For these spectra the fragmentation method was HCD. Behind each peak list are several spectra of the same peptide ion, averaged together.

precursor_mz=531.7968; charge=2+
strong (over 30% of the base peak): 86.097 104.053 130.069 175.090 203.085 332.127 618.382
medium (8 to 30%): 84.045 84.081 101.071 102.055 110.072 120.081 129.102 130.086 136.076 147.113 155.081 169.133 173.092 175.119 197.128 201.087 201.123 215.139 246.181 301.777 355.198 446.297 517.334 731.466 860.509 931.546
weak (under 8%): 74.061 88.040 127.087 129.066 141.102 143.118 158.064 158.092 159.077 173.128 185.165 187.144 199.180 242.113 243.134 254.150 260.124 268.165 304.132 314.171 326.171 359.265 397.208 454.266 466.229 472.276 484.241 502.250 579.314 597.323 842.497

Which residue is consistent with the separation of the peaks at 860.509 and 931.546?
That is a gap of 71.037, so it matches alanine (A) (residue mass 71.037).

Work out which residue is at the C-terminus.
Lysine [K].

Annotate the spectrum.
y1 = 147.113, y2 = 246.181, y3 = 359.265, y4 = 446.297, y5 = 517.334, y6 = 618.382, y7 = 731.466, y8 = 860.509, y9 = 931.546, b2 = 203.085, b3 = 332.127, y1-H2O = 129.102, y1-NH3 = 130.086, y8-H2O = 842.497, a2 = 175.090, a3 = 304.132, internal-TA-H2O = 155.081, internal-AS = 159.077, internal-TA = 173.092, internal-SL-CO = 173.128, internal-IT-CO = 187.144, internal-IT-H2O = 197.128, internal-AE = 201.087, internal-SL = 201.123, internal-IT = 215.139, internal-TAS-H2O = 242.113, internal-EI = 243.134, internal-TAS = 260.124, internal-AEI = 314.171, T immonium = 74.061, E-H2O immonium = 84.045, K-NH3 immonium = 84.081, L/I immonium = 86.097, E immonium = 102.055, M immonium = 104.053

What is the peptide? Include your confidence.
* MAEITASLVK: 0.99